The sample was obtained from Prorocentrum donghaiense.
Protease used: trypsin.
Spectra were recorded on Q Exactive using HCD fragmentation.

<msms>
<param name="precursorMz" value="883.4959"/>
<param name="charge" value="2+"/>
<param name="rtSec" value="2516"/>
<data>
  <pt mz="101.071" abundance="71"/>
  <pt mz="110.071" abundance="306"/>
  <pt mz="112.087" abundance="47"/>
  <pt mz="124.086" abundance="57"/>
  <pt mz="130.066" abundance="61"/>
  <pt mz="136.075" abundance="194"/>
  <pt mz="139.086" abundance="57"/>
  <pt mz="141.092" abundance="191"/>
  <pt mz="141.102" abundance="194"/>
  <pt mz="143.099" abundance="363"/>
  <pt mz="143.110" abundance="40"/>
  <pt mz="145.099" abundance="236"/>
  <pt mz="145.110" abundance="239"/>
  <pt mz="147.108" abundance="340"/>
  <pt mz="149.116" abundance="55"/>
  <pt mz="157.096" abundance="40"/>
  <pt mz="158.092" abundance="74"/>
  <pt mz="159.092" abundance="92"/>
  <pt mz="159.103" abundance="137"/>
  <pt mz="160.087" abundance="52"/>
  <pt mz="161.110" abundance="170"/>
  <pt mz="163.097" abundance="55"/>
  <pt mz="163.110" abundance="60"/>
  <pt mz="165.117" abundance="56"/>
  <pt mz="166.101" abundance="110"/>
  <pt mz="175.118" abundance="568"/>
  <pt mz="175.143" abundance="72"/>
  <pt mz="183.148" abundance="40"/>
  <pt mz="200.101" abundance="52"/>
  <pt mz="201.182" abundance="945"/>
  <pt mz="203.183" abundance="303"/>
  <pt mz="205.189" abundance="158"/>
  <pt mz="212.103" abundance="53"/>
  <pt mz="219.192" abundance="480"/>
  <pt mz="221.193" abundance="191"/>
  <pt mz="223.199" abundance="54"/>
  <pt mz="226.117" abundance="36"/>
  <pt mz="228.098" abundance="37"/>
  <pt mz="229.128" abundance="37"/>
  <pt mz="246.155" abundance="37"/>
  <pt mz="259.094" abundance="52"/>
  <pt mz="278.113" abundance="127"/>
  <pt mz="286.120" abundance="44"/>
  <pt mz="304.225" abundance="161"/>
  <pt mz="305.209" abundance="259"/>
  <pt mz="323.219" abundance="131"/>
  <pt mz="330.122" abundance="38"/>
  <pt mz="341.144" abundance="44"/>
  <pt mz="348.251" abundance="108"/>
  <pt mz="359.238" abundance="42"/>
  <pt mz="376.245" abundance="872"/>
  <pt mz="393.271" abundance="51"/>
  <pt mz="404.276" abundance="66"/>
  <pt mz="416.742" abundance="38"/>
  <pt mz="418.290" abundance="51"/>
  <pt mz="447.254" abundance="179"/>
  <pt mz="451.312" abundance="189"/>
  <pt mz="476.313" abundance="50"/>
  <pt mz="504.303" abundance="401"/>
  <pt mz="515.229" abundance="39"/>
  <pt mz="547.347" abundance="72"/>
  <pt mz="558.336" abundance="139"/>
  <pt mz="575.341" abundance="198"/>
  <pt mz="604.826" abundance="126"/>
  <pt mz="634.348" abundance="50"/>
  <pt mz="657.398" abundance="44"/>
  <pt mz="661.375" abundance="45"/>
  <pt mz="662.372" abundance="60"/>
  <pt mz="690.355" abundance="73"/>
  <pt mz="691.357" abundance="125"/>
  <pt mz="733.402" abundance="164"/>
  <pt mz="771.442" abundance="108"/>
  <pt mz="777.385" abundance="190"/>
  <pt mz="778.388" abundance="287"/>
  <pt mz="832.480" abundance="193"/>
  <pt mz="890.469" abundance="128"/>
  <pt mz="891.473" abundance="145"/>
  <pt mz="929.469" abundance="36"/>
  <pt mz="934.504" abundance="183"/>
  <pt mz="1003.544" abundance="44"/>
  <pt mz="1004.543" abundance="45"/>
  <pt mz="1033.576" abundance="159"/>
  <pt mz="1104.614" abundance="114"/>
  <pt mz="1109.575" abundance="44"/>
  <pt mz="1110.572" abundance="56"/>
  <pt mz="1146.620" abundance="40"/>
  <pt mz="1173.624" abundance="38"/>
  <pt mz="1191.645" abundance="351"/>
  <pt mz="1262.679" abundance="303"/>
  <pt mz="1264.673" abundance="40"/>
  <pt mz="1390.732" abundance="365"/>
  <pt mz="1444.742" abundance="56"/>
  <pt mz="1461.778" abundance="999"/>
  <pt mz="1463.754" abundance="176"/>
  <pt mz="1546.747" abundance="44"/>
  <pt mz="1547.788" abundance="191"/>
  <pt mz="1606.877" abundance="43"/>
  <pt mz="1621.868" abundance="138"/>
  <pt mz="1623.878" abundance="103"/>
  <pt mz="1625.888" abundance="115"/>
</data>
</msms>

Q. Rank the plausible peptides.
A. [iTRAQ8plex]-AQASAVYNVAQLAR (99%)

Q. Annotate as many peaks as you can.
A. 101.071 -> immonium Q, 112.087 -> immonium R-NH3, 136.075 -> immonium Y, 158.092 -> y(1)-NH3, 175.118 -> y(1), 229.128 -> y(2)-NH3, 246.155 -> y(2), 305.209 -> cleaved tag, 348.251 -> a(1), 359.238 -> y(3), 376.245 -> b(1), 476.313 -> a(2), 504.303 -> b(2), 547.347 -> a(3), 558.336 -> y(5), 575.341 -> b(3), 657.398 -> y(6), 662.372 -> b(4), 733.402 -> b(5), 771.442 -> y(7), 832.480 -> b(6), 934.504 -> y(8), 1033.576 -> y(9), 1104.614 -> y(10), 1109.575 -> b(8), 1110.572 -> b(8) isotope, 1173.624 -> y(11)-H2O, 1191.645 -> y(11), 1262.679 -> y(12), 1390.732 -> y(13)

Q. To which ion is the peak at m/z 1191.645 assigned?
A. The m/z 1191.645 peak is y(11), meaning the last 11 residues (SAVYNVAQLAR), charge 1+.

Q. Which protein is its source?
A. CBS domain-containing protein (PCOR1329_LOCUS65807, A0ABN9WBI3, Prorocentrum cordatum), residues 161 to 174.

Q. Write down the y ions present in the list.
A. y1, y2, y3, y5, y6, y7, y8, y9, y10, y11, y12 and y13.

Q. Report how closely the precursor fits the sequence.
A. -1.0 ppm, based on a calculated m/z of 883.4967.